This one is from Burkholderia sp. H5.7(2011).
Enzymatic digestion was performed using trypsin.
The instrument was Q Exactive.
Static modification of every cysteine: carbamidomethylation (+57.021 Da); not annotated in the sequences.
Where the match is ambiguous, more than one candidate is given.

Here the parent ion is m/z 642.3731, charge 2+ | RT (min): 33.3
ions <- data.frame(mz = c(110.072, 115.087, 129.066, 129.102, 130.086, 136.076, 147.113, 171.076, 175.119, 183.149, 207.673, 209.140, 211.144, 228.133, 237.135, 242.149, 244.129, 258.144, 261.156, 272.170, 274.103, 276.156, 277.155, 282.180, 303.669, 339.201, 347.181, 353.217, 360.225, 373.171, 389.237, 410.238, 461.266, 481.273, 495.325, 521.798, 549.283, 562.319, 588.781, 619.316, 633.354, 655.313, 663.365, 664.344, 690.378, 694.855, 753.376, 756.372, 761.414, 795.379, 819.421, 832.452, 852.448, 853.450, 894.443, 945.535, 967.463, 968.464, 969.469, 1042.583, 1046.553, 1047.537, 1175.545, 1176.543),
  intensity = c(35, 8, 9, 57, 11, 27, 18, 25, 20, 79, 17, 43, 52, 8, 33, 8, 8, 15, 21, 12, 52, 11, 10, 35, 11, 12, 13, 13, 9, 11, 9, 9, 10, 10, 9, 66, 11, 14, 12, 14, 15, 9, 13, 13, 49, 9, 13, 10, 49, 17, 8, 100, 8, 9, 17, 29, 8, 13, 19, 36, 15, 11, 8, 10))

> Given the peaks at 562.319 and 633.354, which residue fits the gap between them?
Observed 71.035, residue mass 71.037, matched to alanine (A).

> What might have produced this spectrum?
AGLPLAAGATTVNK
Match confidence: secure, 99%

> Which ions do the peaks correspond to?
129.066 (b2), 129.102 (y1-H2O), 130.086 (y1-NH3), 147.113 (y1), 242.149 (b3), 244.129 (y2-NH3), 261.156 (y2), 282.180 (int PLA), 339.201 (b4), 353.217 (int PLAA), 360.225 (y3), 410.238 (int PLAAG), 461.266 (y4), 481.273 (int PLAAGA), 521.798 (y11²⁺), 562.319 (y5), 633.354 (y6), 690.378 (y7), 761.414 (y8), 832.452 (y9), 945.535 (y10), 1042.583 (y11)

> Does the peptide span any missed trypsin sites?
No, none.

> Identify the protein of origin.
Acetyl-CoA C-acetyltransferase family protein (DM43_5021, A0AA88ZBN1, Burkholderia cepacia), residues 76 to 89 (other genes whose proteins hold it: 14).

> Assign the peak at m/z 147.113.
Identity of m/z 147.113: y1 - the last residue (K), charge 1+.